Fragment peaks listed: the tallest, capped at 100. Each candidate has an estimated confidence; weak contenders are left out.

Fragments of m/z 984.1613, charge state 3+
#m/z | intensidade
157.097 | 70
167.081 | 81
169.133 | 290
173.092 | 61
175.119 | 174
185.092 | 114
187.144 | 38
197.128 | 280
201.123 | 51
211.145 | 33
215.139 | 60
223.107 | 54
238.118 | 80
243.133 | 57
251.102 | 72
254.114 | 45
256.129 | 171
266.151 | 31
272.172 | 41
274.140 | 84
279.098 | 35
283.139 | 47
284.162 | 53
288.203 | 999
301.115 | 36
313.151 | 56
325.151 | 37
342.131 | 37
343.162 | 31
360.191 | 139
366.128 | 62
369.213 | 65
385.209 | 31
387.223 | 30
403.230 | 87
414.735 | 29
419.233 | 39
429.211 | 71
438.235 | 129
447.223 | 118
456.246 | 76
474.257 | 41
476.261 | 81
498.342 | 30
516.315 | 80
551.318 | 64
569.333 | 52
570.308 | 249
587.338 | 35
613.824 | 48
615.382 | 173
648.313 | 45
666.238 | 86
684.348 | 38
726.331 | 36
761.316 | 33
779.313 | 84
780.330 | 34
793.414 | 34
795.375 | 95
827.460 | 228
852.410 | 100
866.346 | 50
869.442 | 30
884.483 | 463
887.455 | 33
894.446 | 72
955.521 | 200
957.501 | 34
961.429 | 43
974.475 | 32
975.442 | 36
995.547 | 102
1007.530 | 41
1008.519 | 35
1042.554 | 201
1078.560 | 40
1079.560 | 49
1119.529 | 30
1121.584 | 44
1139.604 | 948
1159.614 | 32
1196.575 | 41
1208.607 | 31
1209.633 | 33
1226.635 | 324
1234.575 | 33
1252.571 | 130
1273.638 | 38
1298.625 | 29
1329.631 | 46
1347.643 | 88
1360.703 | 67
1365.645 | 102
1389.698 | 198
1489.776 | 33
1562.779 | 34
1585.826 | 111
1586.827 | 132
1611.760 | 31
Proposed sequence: TATLSLN[Deamidated]GQSYDLPVYSPSAGPDVIDIR, 0.90; alternatively TATLSLNGQ[Deamidated]SYDLPVYSPSAGPDVIDIR, 0.05
Mods: deamidation on N7 | Theoretical neutral mass: 2949.4607 Da | Backbone bonds with an ion: 21 of 27 | Source protein: Citrate synthase (gltA, Q5LRH1)
Interpreted peaks (top candidate):
y1	175.119
y2	288.203
y3	403.230
y4	516.315
y5	615.382
y7	827.460
y8	884.483
y9	955.521
y10	1042.554
y11	1139.604
y11²⁺	570.308
y12	1226.635
y12²⁺	613.824
y13	1389.698
y15	1585.826
y15²⁺	793.414
b2	173.092
b3	274.140
b4	387.223
b5	474.257
b6	587.338
b9	887.455
b10	974.475
b12	1252.571
b13	1365.645
y11-H2O	1121.584
b3-H2O	256.129
b4-H2O	369.213
b5-H2O	456.246
b6-H2O	569.333
b9-H2O	869.442
b11-H2O	1119.529
b13-H2O	1347.643
internal SP-CO	157.097
internal SP-H2O	167.081
internal PV-CO	169.133
internal SP	185.092
internal TL-CO	187.144
internal PV	197.128
internal LS	201.123
internal LP	211.145
internal TL	215.139
internal SY-CO	223.107
internal SY	251.102
internal YD	279.098
internal N[Deamidated]GQ	301.115
internal PSAG	313.151
internal SPSA	343.162
internal PVY	360.191
internal SYD	366.128
internal PVYS	447.223
y15+i	1586.827

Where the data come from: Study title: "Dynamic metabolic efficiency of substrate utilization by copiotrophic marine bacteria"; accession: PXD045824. The study covers Alteromonas macleodii and Ruegeria pomeroyi DSS-3. Recorded for this sample: strain: DSS-3; material: cells; medium: acetate. The peptides result from digestion with trypsin. The instrument in this experiment was Orbitrap Fusion.